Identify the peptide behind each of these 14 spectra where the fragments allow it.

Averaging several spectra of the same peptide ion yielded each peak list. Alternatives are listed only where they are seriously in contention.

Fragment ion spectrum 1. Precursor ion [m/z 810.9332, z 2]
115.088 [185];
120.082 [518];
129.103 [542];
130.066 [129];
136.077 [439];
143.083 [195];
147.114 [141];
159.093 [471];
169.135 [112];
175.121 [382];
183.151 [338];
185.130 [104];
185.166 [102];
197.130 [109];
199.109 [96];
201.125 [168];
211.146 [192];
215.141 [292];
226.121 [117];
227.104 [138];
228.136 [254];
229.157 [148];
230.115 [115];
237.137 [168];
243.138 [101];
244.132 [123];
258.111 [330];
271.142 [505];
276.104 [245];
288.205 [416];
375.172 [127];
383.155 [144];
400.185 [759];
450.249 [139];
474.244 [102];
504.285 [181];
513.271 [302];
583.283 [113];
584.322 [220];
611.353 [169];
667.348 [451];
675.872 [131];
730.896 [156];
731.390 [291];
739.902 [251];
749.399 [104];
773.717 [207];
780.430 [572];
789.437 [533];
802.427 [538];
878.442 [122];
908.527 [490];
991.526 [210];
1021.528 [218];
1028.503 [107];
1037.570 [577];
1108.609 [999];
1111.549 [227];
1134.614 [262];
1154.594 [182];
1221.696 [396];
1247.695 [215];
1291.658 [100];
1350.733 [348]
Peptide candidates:
* (+43.01)-VQELAEKLYSELR: almost certain
Assignments: 115.088 a1; 136.077 immonium Y; 143.083 b1; 175.121 y1; 185.130 int(LA); 215.141 int(EL-CO); 230.115 int(QE-CO); 243.138 int(EL); 258.111 int(QE); 271.142 b2; 288.205 y2; 383.155 b3-NH3; 400.185 b3; 504.285 y4; 513.271 b4; 611.353 y10++; 667.348 y5; 675.872 y11++; 730.896 y12-H2O++; 731.390 y12-NH3++; 739.902 y12++; 780.430 y6; 802.427 precursor-NH3++; 908.527 y7; 1037.570 y8; 1108.609 y9; 1221.696 y10; 1350.733 y11

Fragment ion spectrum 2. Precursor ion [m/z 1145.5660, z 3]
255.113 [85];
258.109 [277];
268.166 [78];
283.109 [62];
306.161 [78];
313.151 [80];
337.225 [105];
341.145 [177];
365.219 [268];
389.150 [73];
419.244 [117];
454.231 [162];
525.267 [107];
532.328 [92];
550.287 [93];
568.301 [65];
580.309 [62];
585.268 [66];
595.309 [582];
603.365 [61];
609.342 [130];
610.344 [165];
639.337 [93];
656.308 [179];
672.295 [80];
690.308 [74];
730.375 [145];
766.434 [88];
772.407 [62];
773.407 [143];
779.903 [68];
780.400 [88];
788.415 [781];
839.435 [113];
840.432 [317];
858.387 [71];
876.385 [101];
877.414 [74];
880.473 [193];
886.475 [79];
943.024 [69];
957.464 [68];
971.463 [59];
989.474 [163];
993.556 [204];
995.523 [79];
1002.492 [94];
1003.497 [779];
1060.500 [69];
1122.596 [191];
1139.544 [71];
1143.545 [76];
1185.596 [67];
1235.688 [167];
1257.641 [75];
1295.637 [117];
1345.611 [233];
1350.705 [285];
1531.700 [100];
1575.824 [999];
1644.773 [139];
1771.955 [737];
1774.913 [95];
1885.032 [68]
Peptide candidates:
* EAMPIAPGD(+45.99)GYTVW(+15.99)LPVPQDLELNYALLMR: about even
* EAM(+15.99)PIAPGD(+45.99)GYTVWLPVPQDLELNYALLMR: less likely
Assignments, taking the likeliest candidate: 306.161 y2; 341.145 int(PQD); 419.244 y3; 454.231 int(PQDL); 532.328 y4; 603.365 y5; 609.342 y10-H2O++; 766.434 y6; 779.903 y13-NH3++; 780.400 y13-NH3++ isotope; 788.415 y13++; 880.473 y7; 886.475 y15++; 943.024 y16++; 993.556 y8; 1122.596 y9; 1235.688 y10; 1350.705 y11; 1575.824 y13; 1771.955 y15; 1885.032 y16

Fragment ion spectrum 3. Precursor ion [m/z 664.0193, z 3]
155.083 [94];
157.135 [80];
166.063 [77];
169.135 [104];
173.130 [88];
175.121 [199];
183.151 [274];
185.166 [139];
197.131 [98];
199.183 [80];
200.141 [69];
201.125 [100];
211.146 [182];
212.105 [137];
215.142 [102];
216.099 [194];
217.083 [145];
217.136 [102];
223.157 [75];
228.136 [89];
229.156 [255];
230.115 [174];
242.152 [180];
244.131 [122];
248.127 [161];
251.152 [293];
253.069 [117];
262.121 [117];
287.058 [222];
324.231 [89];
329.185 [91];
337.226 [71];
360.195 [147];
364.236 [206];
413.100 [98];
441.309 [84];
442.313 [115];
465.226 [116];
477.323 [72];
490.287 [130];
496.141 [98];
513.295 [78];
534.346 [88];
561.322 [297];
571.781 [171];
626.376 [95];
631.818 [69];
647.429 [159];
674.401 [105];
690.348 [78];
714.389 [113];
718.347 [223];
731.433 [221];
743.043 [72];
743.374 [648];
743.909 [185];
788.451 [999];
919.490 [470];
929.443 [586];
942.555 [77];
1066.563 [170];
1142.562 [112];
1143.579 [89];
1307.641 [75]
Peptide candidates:
* IHILGICGTFM(+15.99)GGLAMLAR: almost certain
Assignments: 175.121 y1; 223.157 a2; 228.136 int(GGL); 242.152 int(GLA); 251.152 b2; 364.236 b3; 477.323 b4; 490.287 y4; 534.346 b5; 561.322 y5; 647.429 b6; 674.401 y6; 731.433 y7; 788.451 y8

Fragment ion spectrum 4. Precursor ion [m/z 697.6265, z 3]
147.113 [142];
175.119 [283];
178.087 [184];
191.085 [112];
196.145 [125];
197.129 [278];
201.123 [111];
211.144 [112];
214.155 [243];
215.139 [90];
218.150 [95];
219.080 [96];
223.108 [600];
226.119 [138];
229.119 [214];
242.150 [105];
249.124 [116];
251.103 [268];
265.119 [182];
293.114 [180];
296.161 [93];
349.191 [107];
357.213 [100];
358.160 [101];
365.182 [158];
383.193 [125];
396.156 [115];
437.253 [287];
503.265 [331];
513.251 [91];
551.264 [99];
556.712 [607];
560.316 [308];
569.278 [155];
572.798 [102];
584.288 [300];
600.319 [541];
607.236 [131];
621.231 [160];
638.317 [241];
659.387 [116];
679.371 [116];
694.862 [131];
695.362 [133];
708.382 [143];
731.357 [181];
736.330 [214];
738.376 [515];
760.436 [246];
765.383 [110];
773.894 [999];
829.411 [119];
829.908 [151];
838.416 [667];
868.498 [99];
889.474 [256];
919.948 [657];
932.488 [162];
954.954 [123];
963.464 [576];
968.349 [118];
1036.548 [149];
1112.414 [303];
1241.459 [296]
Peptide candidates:
* QLASMAFTPC(+305.07)GSQDMAK: highly likely
Assignments: 147.113 y1; 201.123 y2-NH3; 214.155 a2; 218.150 y2; 242.150 b2; 296.161 b3-NH3; 349.191 y3; 383.193 b4-NH3; 513.251 b5-H2O; 584.288 b6-H2O; 621.231 y9++; 731.357 b7-H2O; 736.330 y7; 1241.459 y9

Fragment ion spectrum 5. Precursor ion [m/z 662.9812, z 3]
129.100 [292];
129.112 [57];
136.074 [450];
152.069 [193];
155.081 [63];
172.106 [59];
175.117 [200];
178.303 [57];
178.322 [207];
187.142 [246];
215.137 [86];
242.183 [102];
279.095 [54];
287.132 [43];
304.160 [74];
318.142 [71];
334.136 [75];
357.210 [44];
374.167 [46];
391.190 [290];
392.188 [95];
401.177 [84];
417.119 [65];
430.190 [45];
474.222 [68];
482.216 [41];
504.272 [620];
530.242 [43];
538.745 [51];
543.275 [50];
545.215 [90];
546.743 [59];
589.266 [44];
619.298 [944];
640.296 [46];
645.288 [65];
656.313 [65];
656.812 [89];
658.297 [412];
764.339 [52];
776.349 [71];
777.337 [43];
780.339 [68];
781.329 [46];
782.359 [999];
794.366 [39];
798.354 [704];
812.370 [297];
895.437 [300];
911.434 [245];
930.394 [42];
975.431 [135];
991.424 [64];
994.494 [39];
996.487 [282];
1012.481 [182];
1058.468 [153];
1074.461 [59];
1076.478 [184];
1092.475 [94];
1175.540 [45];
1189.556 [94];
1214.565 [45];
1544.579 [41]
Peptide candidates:
* LKDGEDPGYTLY(+15.99)DLSER: almost certain
Assignments: 129.112 immonium R; 136.074 immonium Y; 155.081 int(PG); 175.117 y1; 187.142 int(TL-CO); 215.137 int(TL); 242.183 b2; 287.132 y2-NH3; 304.160 y2; 318.142 int(PGY); 357.210 b3; 374.167 y3-NH3; 391.190 y3; 392.188 y3 isotope; 417.119 int(DGED); 430.190 int(KDGE); 504.272 y4; 538.745 b10++; 543.275 b5; 619.298 y5; 656.313 y11-H2O++; 656.812 y11-H2O++ isotope; 658.297 b6; 780.339 y6-H2O; 781.329 y6-NH3; 794.366 b8-H2O; 798.354 y6; 812.370 b8; 911.434 y7; 975.431 b9; 1012.481 y8; 1058.468 b10-H2O; 1076.478 b10; 1175.540 y9; 1189.556 b11; 1214.565 y10-H2O

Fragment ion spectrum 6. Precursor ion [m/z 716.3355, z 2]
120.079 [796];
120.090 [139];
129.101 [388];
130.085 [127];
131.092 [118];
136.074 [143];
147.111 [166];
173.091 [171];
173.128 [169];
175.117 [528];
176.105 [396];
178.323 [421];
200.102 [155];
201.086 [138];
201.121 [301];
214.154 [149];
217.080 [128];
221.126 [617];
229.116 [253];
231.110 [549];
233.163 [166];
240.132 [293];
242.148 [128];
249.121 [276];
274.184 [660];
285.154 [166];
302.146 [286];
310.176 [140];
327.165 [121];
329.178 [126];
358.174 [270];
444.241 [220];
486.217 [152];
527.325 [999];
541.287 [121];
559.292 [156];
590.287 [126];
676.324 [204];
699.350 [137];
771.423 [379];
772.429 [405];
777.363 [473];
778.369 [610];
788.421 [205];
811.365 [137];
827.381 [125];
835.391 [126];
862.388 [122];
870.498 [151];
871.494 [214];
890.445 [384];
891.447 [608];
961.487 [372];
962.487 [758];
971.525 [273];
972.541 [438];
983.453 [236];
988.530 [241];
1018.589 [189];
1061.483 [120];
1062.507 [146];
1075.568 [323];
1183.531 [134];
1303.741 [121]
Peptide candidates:
* FTAEGVQEI(+31.99)DYK: almost certain
Assignments: 120.079 immonium F; 129.101 y1-H2O; 130.085 y1-NH3; 136.074 immonium Y; 147.111 y1; 221.126 a2; 231.110 b2-H2O; 249.121 b2; 285.154 int(GVQ); 302.146 b3-H2O; 310.176 y2; 827.381 y6; 862.388 b8; 983.453 y8; 1183.531 y10

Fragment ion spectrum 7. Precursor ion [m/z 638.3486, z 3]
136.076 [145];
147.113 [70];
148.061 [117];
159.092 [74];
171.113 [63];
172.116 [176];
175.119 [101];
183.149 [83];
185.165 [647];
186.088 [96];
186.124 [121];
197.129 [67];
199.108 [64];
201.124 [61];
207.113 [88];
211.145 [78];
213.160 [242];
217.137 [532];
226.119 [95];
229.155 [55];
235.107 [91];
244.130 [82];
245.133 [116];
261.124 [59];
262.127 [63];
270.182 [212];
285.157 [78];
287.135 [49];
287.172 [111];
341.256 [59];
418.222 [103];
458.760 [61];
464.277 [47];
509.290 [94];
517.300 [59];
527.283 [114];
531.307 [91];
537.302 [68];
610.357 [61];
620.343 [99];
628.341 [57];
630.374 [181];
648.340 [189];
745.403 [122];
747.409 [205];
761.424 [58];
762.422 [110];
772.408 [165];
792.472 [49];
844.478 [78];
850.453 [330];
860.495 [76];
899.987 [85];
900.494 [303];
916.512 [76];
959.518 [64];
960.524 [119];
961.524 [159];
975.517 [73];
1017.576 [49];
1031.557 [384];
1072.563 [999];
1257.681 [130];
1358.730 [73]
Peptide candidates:
* IVGVGQ(+0.98)TGKPMVDVIGWR: almost certain
Assignments: 159.092 immonium W; 171.113 int(IG); 175.119 y1; 185.165 a2; 186.124 int(GK); 213.160 b2; 270.182 b3; 287.172 int(TGK); 418.222 y3; 531.307 y4; 537.302 b6-H2O; 620.343 y11-H2O++; 630.374 y5; 745.403 y6; 844.478 y7; 900.494 y17++; 975.517 y8; 1072.563 y9; 1257.681 y11; 1358.730 y12

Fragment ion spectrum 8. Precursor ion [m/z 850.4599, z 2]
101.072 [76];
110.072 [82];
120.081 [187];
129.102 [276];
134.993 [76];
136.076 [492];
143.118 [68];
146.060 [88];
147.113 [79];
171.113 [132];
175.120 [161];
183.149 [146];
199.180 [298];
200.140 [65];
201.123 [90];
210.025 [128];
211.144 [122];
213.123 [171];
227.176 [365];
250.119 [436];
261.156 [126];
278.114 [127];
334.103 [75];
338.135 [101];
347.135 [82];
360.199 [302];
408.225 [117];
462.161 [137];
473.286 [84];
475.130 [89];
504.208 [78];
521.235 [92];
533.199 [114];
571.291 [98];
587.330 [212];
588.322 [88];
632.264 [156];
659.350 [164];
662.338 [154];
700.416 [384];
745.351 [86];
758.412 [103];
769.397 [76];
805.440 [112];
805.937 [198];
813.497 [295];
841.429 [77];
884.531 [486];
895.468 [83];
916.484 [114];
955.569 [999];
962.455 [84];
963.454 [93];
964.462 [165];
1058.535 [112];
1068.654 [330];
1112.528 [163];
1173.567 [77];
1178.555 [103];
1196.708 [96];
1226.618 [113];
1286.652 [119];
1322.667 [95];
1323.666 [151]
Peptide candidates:
* VADW(+31.99)QIAAILNIGQR: almost certain
Assignments: 101.072 immonium Q; 143.118 a2; 171.113 b2; 175.120 y1; 360.199 y3; 462.161 int(DW(+31.99)Q); 473.286 y4; 504.208 b4; 533.199 int(ADW(+31.99)Q); 587.330 y5; 632.264 b5; 700.416 y6; 745.351 b6; 813.497 y7; 884.531 y8; 955.569 y9; 1068.654 y10; 1196.708 y11

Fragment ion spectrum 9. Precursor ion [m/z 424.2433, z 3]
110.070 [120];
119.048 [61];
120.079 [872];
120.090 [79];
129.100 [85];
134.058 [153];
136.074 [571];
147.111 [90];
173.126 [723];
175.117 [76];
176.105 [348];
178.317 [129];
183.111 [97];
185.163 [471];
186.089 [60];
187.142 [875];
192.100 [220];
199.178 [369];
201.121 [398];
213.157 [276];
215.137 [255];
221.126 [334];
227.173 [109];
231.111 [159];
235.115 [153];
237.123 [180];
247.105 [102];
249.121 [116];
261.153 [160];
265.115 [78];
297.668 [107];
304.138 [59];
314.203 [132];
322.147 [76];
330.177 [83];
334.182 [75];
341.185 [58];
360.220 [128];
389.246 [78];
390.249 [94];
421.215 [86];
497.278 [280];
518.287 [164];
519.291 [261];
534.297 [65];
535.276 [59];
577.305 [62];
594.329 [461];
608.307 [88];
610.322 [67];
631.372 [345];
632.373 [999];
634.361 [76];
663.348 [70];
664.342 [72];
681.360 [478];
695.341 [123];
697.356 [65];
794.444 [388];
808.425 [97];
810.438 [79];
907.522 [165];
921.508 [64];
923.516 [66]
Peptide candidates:
* FTV(+15.99)LISPHVNK: almost certain
Assignments: 110.070 immonium H; 120.079 immonium F; 129.100 y1-H2O; 147.111 y1; 221.126 a2; 231.111 b2-H2O; 249.121 b2; 261.153 y2; 297.668 y5++; 304.138 int(SPH-H2O); 314.203 int(LIS); 322.147 int(SPH); 334.182 int(PHV); 341.185 y6++; 360.220 y3; 421.215 int(SPHV); 497.278 y4; 577.305 y5-NH3; 594.329 y5; 663.348 y6-H2O; 681.360 y6; 794.444 y7; 907.522 y8

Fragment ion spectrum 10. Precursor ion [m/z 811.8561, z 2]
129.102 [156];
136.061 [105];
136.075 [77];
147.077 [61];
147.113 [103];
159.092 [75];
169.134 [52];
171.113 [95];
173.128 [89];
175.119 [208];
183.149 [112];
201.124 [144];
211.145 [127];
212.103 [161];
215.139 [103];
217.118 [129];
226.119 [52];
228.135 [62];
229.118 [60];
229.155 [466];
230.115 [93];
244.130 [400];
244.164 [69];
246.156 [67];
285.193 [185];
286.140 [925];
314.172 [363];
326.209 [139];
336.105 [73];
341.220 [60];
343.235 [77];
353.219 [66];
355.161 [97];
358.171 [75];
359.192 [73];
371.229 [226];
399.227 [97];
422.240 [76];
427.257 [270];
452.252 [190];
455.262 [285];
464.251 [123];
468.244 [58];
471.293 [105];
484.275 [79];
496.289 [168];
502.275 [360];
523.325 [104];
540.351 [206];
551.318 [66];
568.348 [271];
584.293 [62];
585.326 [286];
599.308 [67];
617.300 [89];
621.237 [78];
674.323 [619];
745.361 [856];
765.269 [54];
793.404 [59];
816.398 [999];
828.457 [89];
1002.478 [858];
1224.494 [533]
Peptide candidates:
* IGDLC(+119.00)WAAGDQQAR: almost certain
Assignments: 159.092 immonium W; 171.113 b2; 175.119 y1; 201.124 int(DL-CO); 229.118 int(DL); 246.156 y2; 286.140 b3; 336.105 int(LC(+119.00)); 371.229 a4; 399.227 b4; 502.275 y4; 617.300 y5; 621.237 b5; 674.323 y6; 745.361 y7; 816.398 y8; 1002.478 y9; 1224.494 y10

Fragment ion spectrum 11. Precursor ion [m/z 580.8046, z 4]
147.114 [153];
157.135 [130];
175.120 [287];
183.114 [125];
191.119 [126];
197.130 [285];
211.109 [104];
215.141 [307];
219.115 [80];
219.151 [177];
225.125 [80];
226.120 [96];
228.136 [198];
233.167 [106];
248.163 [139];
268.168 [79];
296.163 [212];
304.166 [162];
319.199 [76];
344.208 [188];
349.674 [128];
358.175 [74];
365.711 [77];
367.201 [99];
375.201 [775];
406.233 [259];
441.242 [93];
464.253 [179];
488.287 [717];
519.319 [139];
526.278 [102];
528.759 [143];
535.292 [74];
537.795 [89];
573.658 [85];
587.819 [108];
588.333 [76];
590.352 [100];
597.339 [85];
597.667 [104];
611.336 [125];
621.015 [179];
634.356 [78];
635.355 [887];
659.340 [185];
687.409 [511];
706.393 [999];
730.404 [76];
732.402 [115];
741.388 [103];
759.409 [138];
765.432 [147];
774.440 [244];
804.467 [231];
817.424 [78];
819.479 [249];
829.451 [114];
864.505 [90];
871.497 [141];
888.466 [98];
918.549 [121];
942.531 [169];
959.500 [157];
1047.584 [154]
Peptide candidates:
* M(+15.99)ENQPKLNSSKEVIAFLAER: almost certain
Assignments: 175.120 y1; 304.166 y2; 358.175 y3-NH3; 375.201 y3; 488.287 y4; 635.355 y5; 706.393 y6; 732.402 y13++; 819.479 y7; 918.549 y8; 1047.584 y9

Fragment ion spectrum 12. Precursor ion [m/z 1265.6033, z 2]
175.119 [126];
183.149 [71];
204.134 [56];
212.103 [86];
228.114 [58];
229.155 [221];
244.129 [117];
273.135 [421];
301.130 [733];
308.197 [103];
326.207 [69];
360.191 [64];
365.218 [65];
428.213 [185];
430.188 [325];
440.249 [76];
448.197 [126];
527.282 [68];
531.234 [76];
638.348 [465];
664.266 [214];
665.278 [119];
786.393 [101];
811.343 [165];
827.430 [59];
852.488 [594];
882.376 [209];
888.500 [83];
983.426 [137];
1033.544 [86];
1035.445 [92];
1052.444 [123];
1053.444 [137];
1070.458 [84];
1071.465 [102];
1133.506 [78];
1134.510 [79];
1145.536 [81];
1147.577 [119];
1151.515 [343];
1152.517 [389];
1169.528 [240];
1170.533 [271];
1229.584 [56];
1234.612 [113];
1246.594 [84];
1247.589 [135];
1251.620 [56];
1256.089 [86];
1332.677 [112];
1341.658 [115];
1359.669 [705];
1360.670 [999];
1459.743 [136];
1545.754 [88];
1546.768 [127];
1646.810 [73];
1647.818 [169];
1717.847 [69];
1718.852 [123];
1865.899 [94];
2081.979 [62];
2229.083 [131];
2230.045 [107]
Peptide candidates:
* HYFTDFATSVPDDCLILTLACGK: highly likely
Assignments: 204.134 y2; 273.135 a2; 301.130 b2; 430.188 b3-H2O; 448.197 b3; 531.234 b4-H2O; 664.266 b5; 665.278 b5 isotope; 811.343 b6; 882.376 b7; 983.426 b8; 1052.444 b9-H2O; 1053.444 b9-H2O isotope; 1070.458 b9; 1071.465 b9 isotope; 1151.515 b10-H2O; 1152.517 b10-H2O isotope; 1169.528 b10; 1170.533 b10 isotope; 1247.589 y12-NH3

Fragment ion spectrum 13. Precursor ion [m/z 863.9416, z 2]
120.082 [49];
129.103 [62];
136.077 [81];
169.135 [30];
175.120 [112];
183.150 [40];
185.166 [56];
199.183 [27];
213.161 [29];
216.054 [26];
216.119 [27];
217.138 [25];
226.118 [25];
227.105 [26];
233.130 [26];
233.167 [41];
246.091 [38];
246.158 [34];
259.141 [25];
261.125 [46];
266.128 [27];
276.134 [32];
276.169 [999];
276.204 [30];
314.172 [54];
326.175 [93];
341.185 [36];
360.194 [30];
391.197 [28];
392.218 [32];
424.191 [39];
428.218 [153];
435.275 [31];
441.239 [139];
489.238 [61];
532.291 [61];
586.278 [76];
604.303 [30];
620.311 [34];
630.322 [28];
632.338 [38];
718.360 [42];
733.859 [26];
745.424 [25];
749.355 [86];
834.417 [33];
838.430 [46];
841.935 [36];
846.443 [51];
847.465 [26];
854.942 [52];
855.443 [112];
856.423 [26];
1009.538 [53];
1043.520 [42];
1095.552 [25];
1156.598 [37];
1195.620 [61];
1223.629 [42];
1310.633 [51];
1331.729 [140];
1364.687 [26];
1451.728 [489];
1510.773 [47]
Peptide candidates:
* LFRDGEYTLQLDTR: highly likely
* LFRDGEYTLQIDTR: less likely
Assignments, taking the likeliest candidate: 120.082 immonium F; 136.077 immonium Y; 175.120 y1; 233.167 a2; 259.141 y2-NH3; 276.169 y2; 391.197 y3; 532.291 b4; 632.338 y5; 718.360 b6; 733.859 y12++; 745.424 y6; 854.942 precursor-H2O++; 855.443 precursor-NH3++; 1009.538 y8; 1095.552 b9; 1195.620 y10; 1223.629 b10; 1310.633 y11; 1451.728 b12

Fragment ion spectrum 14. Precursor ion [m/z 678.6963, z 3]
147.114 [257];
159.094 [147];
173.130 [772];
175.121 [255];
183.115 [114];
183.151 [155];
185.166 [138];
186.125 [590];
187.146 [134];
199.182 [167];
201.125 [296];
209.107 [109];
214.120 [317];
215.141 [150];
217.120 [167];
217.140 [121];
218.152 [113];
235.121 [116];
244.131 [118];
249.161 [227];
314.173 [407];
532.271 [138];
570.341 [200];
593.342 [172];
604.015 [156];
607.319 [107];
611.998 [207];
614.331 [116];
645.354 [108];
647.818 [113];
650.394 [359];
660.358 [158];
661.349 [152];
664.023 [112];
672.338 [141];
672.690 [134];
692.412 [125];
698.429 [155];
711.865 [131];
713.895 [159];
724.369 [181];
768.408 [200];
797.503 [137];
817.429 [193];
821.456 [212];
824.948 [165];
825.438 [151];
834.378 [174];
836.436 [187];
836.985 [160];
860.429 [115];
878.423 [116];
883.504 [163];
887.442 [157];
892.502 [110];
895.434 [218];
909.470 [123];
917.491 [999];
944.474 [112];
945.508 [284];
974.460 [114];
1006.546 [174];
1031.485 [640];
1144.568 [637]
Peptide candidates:
* TVGQLLKEHNAEVTGFIR plus a sodium ion in place of a proton (+21.982 Da), site not determined: almost certain
Assignments: 173.130 a2; 175.121 y1; 183.115 b2-H2O; 201.125 b2; 593.342 y5; 607.319 b11++; 611.998 y16+++; 647.818 y11++; 672.690 precursor-H2O+++; 692.412 y6; 711.865 y12++; 768.408 y13++; 821.456 y7; 824.948 y14++; 825.438 y14++ isotope; 892.502 y8; 917.491 y16++; 1006.546 y9

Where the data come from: The sample was taken from Escherichia coli. MS/MS fragmentation: HCD.